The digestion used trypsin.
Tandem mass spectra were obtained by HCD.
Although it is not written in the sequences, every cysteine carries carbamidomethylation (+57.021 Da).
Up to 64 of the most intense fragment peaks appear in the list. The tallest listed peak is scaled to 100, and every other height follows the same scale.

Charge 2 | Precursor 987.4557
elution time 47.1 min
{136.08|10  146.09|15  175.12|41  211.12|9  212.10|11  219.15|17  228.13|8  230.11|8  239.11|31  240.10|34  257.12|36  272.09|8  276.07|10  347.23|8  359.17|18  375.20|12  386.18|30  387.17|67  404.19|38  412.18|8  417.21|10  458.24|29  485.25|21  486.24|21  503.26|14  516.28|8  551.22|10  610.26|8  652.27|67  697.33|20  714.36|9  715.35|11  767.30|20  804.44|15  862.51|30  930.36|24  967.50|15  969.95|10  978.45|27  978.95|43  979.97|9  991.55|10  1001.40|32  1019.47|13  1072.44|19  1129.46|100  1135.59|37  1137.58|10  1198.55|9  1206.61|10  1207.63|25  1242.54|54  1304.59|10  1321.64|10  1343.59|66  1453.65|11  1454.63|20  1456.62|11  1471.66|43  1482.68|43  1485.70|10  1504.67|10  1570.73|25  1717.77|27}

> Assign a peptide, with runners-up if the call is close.
QQFVQTLGAAYDTCTDR
Reliability: secure, 99%

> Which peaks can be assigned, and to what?
imm(Y): 136.08
y1: 175.12
internal QT-H2O: 212.10
internal VQ: 228.13
internal QT: 230.11
b2-H2O: 239.11
b2-NH3: 240.10
b2: 257.12
internal QFV: 375.20
b3-H2O: 386.18
b3-NH3: 387.17
b3: 404.19
b4-H2O: 485.25
b4-NH3: 486.24
b4: 503.26
y4: 551.22
y5: 652.27
b6-H2O: 714.36
b6-NH3: 715.35
y6: 767.30
y7: 930.36
precursor-H2O++: 978.45
precursor-NH3++: 978.95
y8: 1001.40
y9: 1072.44
y10: 1129.46
b11: 1207.63
y11: 1242.54
y12: 1343.59
y13-H2O: 1453.65
y13-NH3: 1454.63
y13: 1471.66
y14: 1570.73
y15: 1717.77

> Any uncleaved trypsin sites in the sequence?
Missed sites: 0.